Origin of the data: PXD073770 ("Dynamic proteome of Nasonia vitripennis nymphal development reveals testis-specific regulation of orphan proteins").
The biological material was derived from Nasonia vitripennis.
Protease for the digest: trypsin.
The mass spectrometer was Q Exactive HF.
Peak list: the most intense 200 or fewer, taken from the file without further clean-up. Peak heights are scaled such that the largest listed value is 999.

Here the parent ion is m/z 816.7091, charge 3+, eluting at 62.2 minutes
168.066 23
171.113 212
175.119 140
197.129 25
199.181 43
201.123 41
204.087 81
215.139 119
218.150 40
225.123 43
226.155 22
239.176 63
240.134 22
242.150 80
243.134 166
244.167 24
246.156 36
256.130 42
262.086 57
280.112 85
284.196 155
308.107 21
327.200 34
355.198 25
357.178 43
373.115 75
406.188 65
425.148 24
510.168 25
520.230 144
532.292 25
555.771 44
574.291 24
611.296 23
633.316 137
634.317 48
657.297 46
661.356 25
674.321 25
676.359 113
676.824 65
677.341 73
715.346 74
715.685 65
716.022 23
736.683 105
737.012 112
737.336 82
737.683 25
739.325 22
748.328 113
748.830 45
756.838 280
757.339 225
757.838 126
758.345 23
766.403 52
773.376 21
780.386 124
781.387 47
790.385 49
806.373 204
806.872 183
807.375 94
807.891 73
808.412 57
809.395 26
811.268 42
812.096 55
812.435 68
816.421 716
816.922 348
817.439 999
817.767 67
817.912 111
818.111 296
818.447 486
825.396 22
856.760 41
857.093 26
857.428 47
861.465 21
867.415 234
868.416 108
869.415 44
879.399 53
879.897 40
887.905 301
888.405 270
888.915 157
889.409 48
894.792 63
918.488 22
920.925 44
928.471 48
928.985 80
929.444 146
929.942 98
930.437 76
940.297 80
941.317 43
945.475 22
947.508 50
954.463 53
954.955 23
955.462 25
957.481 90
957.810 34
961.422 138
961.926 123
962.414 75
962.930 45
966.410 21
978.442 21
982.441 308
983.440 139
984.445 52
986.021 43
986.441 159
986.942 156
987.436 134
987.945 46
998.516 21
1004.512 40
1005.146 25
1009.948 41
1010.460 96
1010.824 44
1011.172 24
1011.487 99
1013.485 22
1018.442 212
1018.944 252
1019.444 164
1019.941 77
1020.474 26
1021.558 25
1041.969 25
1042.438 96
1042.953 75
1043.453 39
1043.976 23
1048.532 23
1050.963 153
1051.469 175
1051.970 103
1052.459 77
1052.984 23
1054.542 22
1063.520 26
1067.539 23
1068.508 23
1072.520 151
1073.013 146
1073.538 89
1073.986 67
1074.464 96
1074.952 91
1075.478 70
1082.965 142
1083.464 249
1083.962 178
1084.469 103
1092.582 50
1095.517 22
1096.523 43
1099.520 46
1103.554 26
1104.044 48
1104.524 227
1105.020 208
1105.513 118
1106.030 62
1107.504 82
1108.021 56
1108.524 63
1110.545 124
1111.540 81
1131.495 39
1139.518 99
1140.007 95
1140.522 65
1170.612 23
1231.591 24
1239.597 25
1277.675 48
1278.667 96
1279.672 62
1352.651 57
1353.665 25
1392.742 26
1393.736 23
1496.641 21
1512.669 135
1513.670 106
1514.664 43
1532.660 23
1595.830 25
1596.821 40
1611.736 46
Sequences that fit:
  GLLENM(ox)YVC(cam)NQKDSFLNC(cam)AR	very strong, 99%
Mods: oxidation on M6, carbamidomethylation on C9 and carbamidomethylation on C18
Chemical formula: C102H162N30O34S3
Theoretical neutral mass: 2447.1032 Da
Precursor mass error: +0.9 ppm
Explained intensity: 45%
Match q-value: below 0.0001
Order not fixed by the main ion series: G1-L2, N10-Q11
Fragment matches:
- 171.113: b2
- 175.119: y1
- 215.139: int(LE-CO)
- 225.123: int(LE-H2O)
- 243.134: int(LE)
- 246.156: y2
- 262.086: int(NM(ox))
- 284.196: b3
- 357.178: int(LEN)
- 406.188: y3
- 425.148: int(NM(ox)Y)
- 520.230: y4
- 555.771: y9^2
- 633.316: y5
- 634.317: y5 M+1
- 657.297: b6-NH3
- 674.321: b6
- 676.824: y11^2
- 748.328: y12-NH3^2
- 748.830: y12-NH3^2 M+1
- 756.838: y12^2
- 757.339: y12^2 M+1
- 757.838: y12^2 M+2
- 758.345: y12^2 M+3
- 780.386: y6
- 781.387: y6 M+1
- 806.373: y13^2
- 806.872: y13^2 M+1
- 807.375: y13^2 M+2
- 867.415: y7
- 868.416: y7 M+1
- 869.415: y7 M+2
- 879.399: y14-NH3^2
- 879.897: y14-NH3^2 M+1
- 887.905: y14^2
- 888.405: y14^2 M+1
- 961.422: y15^2
- 961.926: y15^2 M+1
- 982.441: y8
- 983.440: y8 M+1
- 984.445: y8 M+2
- 986.441: y16-CH4SO^2
- 986.942: y16-CH4SO^2 M+1
- 987.436: y16-CH4SO^2 M+2
- 987.945: y16-CH4SO^2 M+3
- 1018.442: y16^2
- 1018.944: y16^2 M+1
- 1019.444: y16^2 M+2
- 1019.941: y16^2 M+3
- 1050.963: y17-CH4SO^2
- 1051.469: y17-CH4SO^2 M+1
- 1051.970: y17-CH4SO^2 M+2
- 1082.965: y17^2
- 1083.464: y17^2 M+1
- 1083.962: y17^2 M+2
- 1084.469: y17^2 M+3
- 1107.504: y18-CH4SO^2
- 1110.545: y9
- 1111.540: y9 M+1
- 1139.518: y18^2
- 1352.651: y11
- 1353.665: y11 M+1
- 1512.669: y12
- 1513.670: y12 M+1
- 1514.664: y12 M+2
- 1611.736: y13